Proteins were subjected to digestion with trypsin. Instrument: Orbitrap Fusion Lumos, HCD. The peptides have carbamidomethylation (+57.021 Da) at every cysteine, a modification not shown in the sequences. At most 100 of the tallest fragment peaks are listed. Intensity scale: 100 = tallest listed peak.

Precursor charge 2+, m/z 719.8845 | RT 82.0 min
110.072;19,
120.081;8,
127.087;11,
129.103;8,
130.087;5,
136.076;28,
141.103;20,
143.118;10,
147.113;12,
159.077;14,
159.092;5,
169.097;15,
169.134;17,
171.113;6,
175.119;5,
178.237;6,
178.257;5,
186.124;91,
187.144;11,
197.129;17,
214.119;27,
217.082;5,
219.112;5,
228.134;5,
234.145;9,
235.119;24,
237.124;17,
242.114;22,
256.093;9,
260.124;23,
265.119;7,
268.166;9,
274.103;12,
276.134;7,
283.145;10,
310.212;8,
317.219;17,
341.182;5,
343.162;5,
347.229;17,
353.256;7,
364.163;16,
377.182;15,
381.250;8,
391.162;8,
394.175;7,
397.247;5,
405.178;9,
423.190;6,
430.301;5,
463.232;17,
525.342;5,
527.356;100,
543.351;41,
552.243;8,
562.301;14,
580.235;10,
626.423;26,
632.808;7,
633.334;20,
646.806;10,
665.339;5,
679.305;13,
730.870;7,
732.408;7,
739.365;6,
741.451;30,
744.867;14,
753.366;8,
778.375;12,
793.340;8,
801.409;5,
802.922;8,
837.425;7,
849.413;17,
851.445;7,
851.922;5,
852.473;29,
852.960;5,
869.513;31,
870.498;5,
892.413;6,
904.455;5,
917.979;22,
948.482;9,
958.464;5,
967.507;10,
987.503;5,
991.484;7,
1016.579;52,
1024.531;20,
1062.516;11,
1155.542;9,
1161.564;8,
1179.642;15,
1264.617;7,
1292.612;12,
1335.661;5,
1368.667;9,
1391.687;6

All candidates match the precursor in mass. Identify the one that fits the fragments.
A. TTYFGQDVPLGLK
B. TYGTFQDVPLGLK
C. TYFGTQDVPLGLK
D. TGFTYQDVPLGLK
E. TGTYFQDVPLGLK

TGTYFQDVPLGLK, choice E. Matched b and y ion counts: 7 for A, 10 for B, 8 for C, 8 for D and 12 for E.

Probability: 99%
Fragment matches: {"y5": 527.36, "y9": 1016.58, "y8": 869.51, "y7": 741.45, "immonium Y": 136.08, "y6": 626.42, "b3": 260.12, "b3-H2O": 242.11, "y3": 317.22, "y10": 1179.64, "b2": 159.08, "y1": 147.11, "b4-H2O": 405.18, "internal PLG": 268.17, "internal VPL": 310.21, "b11-H2O": 1161.56, "y1-H2O": 129.10, "b5-H2O": 552.24, "internal PLGL": 381.25, "immonium F": 120.08, "internal FQD": 391.16, "b4": 423.19, "y1-NH3": 130.09, "y4": 430.30, "internal QDV": 343.16}
Apparently also in the isolation window: NVTDPHEVVAVGDTINVMVLRPENEEGHPVLSK (5+, m/z 719.77): b2 214.12, y2 234.15, y3 347.23, y5 543.35, b8 892.41, b9 991.48, b10 1062.52, y12 1335.66